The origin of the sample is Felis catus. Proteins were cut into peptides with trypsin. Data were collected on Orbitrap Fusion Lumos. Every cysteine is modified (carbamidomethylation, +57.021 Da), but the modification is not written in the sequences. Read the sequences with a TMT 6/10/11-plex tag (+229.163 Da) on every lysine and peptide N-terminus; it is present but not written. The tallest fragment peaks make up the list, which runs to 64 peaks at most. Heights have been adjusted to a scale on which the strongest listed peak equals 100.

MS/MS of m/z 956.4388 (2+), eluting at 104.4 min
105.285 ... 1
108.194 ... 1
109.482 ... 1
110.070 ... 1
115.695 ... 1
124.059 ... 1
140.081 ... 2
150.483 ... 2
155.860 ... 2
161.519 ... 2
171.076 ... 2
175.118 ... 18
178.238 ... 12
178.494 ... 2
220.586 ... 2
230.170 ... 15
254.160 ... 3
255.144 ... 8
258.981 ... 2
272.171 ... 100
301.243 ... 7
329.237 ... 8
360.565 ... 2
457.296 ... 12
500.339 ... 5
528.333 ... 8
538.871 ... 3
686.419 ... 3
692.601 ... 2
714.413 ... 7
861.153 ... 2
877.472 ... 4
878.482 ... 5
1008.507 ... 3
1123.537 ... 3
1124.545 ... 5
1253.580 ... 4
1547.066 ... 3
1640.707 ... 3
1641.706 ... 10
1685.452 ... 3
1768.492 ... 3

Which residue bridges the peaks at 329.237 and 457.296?
The spacing comes out at 128.059. That corresponds to glutamine (Q), residue mass 128.059.

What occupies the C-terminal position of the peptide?
Residue: arginine (R).

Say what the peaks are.
175.118 → y1
230.170 → intact tag
254.160 → y2-H2O
255.144 → y2-NH3
272.171 → y2
301.243 → a1
329.237 → b1
457.296 → b2
500.339 → a3
528.333 → b3
686.419 → a4
714.413 → b4
877.472 → b5
1008.507 → b6
1123.537 → b7
1640.707 → b12

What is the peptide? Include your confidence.
VQAWYMDESADDPR
How sure: 0.99